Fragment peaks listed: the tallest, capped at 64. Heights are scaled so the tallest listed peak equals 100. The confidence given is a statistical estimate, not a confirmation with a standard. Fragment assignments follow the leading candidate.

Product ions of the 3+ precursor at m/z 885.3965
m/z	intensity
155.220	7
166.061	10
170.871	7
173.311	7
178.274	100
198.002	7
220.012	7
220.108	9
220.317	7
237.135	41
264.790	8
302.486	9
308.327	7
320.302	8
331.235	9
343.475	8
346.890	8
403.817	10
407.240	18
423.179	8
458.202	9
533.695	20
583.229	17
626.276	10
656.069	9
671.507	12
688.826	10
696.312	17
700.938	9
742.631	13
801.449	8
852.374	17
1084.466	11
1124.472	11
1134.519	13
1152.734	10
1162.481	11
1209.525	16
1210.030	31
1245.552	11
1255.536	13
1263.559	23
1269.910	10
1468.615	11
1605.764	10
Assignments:
331.235	y(3) +LAK
1134.519	y(10)
1263.559	y(11) +E
688.826	y(12)++ +L
1124.472	y(19)++
1209.525	y(20)++ +K[Acetyl]
852.374	y(21)+++ +H
237.135	b(2) +VH
407.240	b(3) +K[Acetyl]
696.312	b(5) +EC[Carbamidomethyl]
583.229	b(9)++
1162.481	b(19)++
1245.552	y(11)-H2O
458.202	internal ADDR
1210.030	y(20)++ isotope
Plausible peptides:
1) VHK[Acetyl]EC[Carbamidomethyl]C[Carbamidomethyl]HGDLLEC[Carbamidomethyl]ADDRADLAK: 40%
Neutral mass: 2653.168 Da

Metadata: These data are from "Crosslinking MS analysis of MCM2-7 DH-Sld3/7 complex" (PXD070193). The sample under study is from Saccharomyces cerevisiae. Sample conditions: run type: fraction series; material: purified MCM2-7 double hexamer-Sld3/Sld7 protein complex; treatment: BS3 crosslinking; dose: 5 mM BS3; extract: tryptic peptides, size exclusion enriched crosslinked peptides; fraction: SEC fraction 9. Cleaved with trypsin. The mass spectrometer used for acquisition was Orbitrap Fusion Lumos.